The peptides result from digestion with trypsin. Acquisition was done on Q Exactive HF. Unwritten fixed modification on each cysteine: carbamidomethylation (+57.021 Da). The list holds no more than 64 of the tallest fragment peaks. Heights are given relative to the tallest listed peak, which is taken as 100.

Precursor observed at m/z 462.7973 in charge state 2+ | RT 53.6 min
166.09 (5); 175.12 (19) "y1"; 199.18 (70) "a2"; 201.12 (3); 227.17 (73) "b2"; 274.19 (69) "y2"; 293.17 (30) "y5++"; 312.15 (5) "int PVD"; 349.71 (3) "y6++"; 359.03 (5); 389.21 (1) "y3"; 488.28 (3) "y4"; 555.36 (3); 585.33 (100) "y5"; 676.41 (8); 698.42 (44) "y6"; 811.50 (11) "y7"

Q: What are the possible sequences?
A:
- ILLPVDVR [confident]

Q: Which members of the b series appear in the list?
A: b2.